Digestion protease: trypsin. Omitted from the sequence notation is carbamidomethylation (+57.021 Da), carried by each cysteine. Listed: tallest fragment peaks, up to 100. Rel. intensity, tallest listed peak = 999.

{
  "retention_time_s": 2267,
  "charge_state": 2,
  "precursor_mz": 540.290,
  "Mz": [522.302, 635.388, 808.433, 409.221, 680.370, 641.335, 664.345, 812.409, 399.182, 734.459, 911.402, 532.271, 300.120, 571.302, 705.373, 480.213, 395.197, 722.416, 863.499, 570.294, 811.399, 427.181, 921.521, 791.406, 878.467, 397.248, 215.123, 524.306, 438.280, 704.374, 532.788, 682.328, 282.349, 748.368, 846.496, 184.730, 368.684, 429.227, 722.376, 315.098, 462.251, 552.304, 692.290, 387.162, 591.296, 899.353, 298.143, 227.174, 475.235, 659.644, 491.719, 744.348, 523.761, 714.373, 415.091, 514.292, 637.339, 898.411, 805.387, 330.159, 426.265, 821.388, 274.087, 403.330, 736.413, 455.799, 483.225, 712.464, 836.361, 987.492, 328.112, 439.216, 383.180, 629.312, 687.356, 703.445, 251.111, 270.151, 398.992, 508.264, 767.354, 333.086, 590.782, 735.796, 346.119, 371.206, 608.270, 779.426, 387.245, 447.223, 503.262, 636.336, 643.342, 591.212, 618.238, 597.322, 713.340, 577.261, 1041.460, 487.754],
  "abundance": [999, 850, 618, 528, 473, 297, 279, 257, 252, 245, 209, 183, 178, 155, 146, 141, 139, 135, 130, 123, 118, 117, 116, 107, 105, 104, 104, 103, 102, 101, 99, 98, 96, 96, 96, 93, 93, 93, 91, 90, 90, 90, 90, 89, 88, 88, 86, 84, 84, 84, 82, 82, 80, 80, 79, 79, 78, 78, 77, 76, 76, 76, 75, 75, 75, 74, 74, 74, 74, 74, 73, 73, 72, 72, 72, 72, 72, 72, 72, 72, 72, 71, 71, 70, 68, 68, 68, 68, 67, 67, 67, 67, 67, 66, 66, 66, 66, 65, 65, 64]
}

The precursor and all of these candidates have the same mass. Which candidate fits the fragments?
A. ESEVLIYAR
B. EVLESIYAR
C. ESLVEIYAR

ESEVLIYAR (A). A count of matched b and y ions gives 6 for A, 2 for B and 4 for C.

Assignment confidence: 99%
Interpreted peaks:
522.30 → y_4
635.39 → y_5
409.22 → y_3
734.46 → y_6
863.50 → y_7
427.18 → b_4-H2O
328.11 → b_3-H2O
346.12 → b_3